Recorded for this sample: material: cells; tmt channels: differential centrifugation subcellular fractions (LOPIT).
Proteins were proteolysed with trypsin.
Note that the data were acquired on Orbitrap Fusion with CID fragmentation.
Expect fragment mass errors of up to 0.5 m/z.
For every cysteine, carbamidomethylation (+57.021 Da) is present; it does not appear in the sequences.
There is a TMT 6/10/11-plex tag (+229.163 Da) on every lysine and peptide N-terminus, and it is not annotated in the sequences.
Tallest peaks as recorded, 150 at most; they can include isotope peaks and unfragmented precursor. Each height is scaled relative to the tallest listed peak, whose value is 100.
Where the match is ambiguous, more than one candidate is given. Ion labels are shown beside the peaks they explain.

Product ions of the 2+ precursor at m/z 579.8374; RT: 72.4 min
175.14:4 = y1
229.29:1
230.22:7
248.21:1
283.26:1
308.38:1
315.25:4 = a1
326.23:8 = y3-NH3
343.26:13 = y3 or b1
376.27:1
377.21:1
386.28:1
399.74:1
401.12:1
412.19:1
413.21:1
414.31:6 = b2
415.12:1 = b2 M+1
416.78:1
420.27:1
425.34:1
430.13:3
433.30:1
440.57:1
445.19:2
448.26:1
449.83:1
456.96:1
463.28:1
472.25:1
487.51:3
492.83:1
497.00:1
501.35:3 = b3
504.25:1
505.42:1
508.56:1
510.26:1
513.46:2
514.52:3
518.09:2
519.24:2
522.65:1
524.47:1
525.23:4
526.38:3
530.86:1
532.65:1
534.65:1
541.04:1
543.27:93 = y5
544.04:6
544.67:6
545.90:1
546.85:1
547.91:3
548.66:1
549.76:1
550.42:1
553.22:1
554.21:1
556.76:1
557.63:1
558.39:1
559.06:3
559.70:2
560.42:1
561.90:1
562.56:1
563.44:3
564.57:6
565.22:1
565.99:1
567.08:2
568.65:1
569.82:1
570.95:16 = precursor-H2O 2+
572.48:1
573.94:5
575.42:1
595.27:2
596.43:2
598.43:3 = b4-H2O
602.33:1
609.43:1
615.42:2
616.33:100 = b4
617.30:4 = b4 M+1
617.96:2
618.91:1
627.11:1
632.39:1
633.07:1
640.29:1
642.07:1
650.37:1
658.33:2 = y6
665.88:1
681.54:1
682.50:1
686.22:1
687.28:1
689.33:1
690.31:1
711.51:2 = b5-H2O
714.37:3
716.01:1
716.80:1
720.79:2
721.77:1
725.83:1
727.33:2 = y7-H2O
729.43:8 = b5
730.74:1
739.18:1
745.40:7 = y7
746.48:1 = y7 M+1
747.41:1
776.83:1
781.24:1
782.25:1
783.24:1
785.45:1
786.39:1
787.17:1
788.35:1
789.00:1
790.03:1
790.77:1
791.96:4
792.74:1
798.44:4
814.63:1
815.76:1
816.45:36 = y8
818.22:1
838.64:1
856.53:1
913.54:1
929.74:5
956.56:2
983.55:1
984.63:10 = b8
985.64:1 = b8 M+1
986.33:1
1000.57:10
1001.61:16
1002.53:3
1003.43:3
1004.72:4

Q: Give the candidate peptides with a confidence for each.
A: LASDLSPAR
Match confidence: 0.99
Could also be: none in contention